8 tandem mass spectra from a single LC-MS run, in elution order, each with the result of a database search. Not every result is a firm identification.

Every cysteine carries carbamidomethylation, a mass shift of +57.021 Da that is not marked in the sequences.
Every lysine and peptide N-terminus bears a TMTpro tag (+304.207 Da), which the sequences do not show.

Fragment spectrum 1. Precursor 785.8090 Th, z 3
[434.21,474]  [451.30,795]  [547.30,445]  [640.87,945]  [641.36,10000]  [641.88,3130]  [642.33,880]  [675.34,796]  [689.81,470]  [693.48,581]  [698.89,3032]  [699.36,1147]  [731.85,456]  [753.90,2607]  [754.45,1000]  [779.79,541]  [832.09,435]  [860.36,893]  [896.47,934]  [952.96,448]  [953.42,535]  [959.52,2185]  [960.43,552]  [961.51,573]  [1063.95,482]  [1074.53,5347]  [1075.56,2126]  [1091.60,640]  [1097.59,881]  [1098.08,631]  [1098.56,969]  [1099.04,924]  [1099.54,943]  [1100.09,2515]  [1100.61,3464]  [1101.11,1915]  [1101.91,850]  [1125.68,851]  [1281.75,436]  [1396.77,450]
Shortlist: {"EIQNAVN[+0.9840]GVKEIK": "firm, 99%"}
Ions assigned:
451.30  y1
547.30  b2
641.36  y6²⁺
689.81  y7-H2O²⁺
693.48  y3
698.89  y7²⁺
779.79  p-H2O³⁺
860.36  b5
959.52  b6
960.43  b6 isotope
961.51  y12²⁺
1074.53  b7
1075.56  b7 isotope
1125.68  y4
1281.75  y6
1396.77  y7

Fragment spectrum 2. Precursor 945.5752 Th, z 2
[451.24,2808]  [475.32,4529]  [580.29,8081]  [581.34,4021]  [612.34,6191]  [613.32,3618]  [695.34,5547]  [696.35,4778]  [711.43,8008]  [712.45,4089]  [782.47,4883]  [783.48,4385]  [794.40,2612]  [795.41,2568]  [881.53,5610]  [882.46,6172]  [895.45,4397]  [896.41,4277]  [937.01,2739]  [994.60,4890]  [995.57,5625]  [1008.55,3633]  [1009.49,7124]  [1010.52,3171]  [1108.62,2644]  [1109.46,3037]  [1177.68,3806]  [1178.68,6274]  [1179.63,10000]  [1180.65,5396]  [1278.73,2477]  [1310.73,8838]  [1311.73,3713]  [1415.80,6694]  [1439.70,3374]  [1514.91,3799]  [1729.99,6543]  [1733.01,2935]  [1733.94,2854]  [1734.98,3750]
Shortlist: {"AVHVAVLTVDEK isolated at M+1": "firm, 99%"}
Ions assigned:
451.24  y1
475.32  b2
580.29  y2
581.34  y2 isotope
612.34  b3
695.34  y3
711.43  b4
712.45  b4 isotope
782.47  b5
794.40  y4
881.53  b6
895.45  y5
937.01  p-NH3²⁺
994.60  b7
1008.55  y6
1178.68  y8

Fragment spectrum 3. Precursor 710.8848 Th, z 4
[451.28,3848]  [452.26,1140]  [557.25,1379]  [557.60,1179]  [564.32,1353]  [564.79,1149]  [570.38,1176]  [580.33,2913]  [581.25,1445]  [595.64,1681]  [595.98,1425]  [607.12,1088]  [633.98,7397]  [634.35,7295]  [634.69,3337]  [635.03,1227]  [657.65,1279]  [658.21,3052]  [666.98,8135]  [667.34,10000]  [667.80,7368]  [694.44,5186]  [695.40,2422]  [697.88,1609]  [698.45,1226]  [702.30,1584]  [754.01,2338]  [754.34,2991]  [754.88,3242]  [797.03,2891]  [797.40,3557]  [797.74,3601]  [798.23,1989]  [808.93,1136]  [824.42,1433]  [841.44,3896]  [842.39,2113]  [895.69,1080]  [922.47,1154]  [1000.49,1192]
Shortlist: {"EVYKEHFQDDVFNEK isolated at M+1": "firm, 98%"}
Ions assigned:
451.28  y1
452.26  y1 isotope
557.60  b8³⁺
564.79  b4²⁺
580.33  y2
581.25  y2 isotope
633.98  b10³⁺
667.34  b11³⁺
694.44  y3
695.40  y3 isotope
697.88  b6²⁺
754.34  b13³⁺
824.42  y4-NH3
841.44  y4
842.39  y4 isotope
922.47  y5-H2O
1000.49  b11²⁺

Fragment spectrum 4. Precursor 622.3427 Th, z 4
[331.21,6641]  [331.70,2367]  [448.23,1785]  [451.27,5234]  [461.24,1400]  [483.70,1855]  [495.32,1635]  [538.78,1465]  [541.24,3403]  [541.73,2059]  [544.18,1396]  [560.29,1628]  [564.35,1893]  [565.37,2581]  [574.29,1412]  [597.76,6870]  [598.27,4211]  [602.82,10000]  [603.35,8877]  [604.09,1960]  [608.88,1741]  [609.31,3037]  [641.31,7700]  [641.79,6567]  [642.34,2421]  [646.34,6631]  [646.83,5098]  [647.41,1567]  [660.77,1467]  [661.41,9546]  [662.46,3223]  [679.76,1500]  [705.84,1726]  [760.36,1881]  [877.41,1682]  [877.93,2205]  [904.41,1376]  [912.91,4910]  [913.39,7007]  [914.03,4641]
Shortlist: {"IFSNEADLSGASQEAPLK isolated at M+1": "firm, 99%"}
Ions assigned:
331.21  y3²⁺
451.27  y1
495.32  y6²⁺
538.78  y7²⁺
564.35  y2
565.37  b2
574.29  y8²⁺
602.82  y9²⁺
641.31  b9²⁺
646.34  y10²⁺
660.77  b10-H2O²⁺
661.41  y3
662.46  y3 isotope
705.84  b11²⁺
760.36  y12²⁺
877.93  b14²⁺
913.39  b15²⁺

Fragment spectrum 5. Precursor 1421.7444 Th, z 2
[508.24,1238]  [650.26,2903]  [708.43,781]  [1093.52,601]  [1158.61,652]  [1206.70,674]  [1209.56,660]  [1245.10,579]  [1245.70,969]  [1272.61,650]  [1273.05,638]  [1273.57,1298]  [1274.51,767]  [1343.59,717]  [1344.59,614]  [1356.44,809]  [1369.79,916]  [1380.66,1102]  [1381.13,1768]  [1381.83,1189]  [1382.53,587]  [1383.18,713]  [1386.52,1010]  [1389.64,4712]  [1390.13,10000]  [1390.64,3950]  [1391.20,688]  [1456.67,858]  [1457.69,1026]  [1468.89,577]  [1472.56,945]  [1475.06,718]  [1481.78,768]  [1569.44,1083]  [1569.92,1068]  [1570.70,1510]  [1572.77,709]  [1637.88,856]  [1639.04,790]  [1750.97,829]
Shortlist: {"MVN[+0.9840]GQEELHIISM[+15.9949]ETTSIGK": "good, 85%"}
Ions assigned:
508.24  y2
650.26  b3
708.43  y4
1093.52  b7
1206.70  b8
1273.57  y9
1274.51  y9 isotope
1343.59  b9
1344.59  b9 isotope
1386.52  y10
1456.67  b10
1481.78  y11-H2O
1569.92  b11

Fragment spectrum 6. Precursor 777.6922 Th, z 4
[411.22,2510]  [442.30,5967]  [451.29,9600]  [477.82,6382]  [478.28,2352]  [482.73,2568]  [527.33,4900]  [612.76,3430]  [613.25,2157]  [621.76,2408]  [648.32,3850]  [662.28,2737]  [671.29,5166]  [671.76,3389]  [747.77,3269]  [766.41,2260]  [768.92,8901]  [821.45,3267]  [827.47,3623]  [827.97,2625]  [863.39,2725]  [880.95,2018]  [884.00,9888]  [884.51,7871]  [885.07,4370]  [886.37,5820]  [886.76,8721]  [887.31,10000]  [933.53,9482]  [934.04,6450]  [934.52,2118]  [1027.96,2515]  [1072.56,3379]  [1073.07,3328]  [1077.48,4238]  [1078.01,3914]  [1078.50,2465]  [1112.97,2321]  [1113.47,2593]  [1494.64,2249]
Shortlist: {"TQGGSQTNYVLQ[+0.9840]TEELVAKK": "tentative, 50%", "TQGGSQTN[+0.9840]YVLQTEELVAKK": "speculative, 30%"}
The site of the modification is ambiguous.
Ions assigned (first sequence):
442.30  y2²⁺
451.29  y1
477.82  y3²⁺
482.73  b7²⁺
527.33  y4²⁺
648.32  b4
662.28  b10-H2O²⁺ or b10-NH3²⁺
671.29  b10²⁺
827.97  y9²⁺
863.39  b6
884.51  y10²⁺
934.04  y11²⁺
1027.96  b16²⁺
1072.56  y13²⁺
1077.48  b17²⁺
1113.47  b18²⁺

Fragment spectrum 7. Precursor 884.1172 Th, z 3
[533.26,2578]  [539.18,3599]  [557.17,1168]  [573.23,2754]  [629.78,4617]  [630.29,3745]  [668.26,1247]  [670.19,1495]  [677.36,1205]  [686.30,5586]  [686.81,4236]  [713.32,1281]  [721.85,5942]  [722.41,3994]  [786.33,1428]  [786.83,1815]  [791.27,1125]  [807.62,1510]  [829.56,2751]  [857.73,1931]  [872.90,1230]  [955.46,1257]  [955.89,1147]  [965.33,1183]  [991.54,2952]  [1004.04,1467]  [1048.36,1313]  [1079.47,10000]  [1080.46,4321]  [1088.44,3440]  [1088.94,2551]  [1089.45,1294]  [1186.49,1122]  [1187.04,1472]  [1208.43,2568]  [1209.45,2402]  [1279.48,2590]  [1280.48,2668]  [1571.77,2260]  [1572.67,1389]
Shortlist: {"EVPTDGNAGLLAEPQIAMFCGR": "good, 90%"}
Ions assigned:
533.26  b2
539.18  y4
573.23  b9²⁺
629.78  b10²⁺
630.29  b3
670.19  y5
677.36  b11-H2O²⁺
686.30  b11²⁺
721.85  b12²⁺
786.83  b13²⁺
955.46  b16²⁺
965.33  y8-NH3
1079.47  y9
1080.46  y9 isotope
1088.44  b8
1208.43  y10
1209.45  y10 isotope
1279.48  y11
1571.77  b13
1572.67  b13 isotope

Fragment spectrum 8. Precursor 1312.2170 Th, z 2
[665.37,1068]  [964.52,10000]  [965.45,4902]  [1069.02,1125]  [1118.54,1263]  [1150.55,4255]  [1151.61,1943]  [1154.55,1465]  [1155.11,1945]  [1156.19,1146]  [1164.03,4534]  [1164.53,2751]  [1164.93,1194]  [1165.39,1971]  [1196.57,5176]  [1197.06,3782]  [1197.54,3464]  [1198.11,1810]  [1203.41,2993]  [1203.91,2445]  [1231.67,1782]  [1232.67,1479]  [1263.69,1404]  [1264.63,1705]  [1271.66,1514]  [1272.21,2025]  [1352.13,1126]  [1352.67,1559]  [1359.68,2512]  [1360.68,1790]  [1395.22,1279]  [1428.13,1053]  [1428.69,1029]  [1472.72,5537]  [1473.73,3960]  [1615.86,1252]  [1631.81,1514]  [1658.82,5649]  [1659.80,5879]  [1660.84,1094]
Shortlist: {"VELSEQQLQLWPSDVDK isolated at M+1": "fair, 80%"}
Ions assigned:
665.37  y3
964.52  y6
965.45  y6 isotope
1118.54  b7
1150.55  y7
1151.61  y7 isotope
1231.67  b8
1232.67  b8 isotope
1263.69  y8
1359.68  b9
1360.68  b9 isotope
1472.72  b10
1473.73  b10 isotope
1615.86  y11-NH3
1658.82  b11
1659.80  b11 isotope

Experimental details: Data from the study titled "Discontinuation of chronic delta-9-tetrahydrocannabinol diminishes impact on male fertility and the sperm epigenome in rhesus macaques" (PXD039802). The material is from Macaca mulatta. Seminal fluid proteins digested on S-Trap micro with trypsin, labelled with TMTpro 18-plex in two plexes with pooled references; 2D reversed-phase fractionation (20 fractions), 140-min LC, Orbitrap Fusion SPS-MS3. Experimental condition: run type: fraction series; material: seminal fluid; mixed conditions: pre-THC, moderate THC, heavy THC and post-discontinuation samples plus pooled reference. Protein digestion was performed with trypsin. Which instrument? Orbitrap Fusion. Fragment tolerance: 0.5 m/z.